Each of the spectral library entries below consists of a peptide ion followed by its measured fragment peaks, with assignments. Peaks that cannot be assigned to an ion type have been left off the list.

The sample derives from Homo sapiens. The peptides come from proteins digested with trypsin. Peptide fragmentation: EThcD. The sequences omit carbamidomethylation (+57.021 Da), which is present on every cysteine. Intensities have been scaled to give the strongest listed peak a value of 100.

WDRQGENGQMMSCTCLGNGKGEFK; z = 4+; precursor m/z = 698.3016
<pre>
#1 moz 789.363; rel_int 100; ann c6
#2 moz 1015.408; rel_int 77; ann c17^2+ 13C
#3 moz 1192.997; rel_int 71; ann c21^2+
#4 moz 763.385; rel_int 66; ann z7
#5 moz 960.424; rel_int 60; ann c8
#6 moz 1350.560; rel_int 60; ann c11
#7 moz 1158.978; rel_int 59; ann z21^2+
#8 moz 1001.920; rel_int 59; ann z18^2+
#9 moz 786.839; rel_int 59; ann z14^2+
#10 moz 592.322; rel_int 51; ann z5
#11 moz 1164.489; rel_int 48; ann c20^2+
#12 moz 1331.063; rel_int 44; ann c23^2+
#13 moz 1014.915; rel_int 42; ann c17^2+
#14 moz 649.345; rel_int 42; ann z6
#15 moz 849.846; rel_int 41; ann c14^2+
#16 moz 952.908; rel_int 38; ann y17^2+
#17 moz 475.241; rel_int 35; ann c3
#18 moz 660.323; rel_int 34; ann c5
#19 moz 852.364; rel_int 32; ann z15^2+
#20 moz 1088.488; rel_int 31; ann c9
</pre>
Match probability: 99%

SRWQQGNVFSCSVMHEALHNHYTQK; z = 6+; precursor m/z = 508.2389
<pre>
#1 moz 447.246; rel_int 100; ann c3
#2 moz 684.318; rel_int 79; ann c11^2+
#3 moz 523.264; rel_int 58; ann z4
#4 moz 575.304; rel_int 54; ann c4
#5 moz 703.363; rel_int 44; ann c5
#6 moz 560.268; rel_int 43; ann z14^3+
#7 moz 261.167; rel_int 42; ann c2
#8 moz 612.798; rel_int 33; ann z10^2+
#9 moz 437.718; rel_int 28; ann c7^2+
#10 moz 725.001; rel_int 23; ann z18^3+ 13C
#11 moz 487.252; rel_int 22; ann c8^2+
#12 moz 478.740; rel_int 21; ann b8^2+
#13 moz 380.696; rel_int 21; ann c6^2+
#14 moz 774.364; rel_int 19; ann z6
#15 moz 459.893; rel_int 18; ann y11^3+
#16 moz 647.961; rel_int 17; ann y16^3+
#17 moz 560.787; rel_int 17; ann c9^2+
#18 moz 536.595; rel_int 16; ann y13^3+
#19 moz 724.671; rel_int 15; ann z18^3+
#20 moz 972.445; rel_int 15; ann c24^3+
</pre>
Match probability: 99%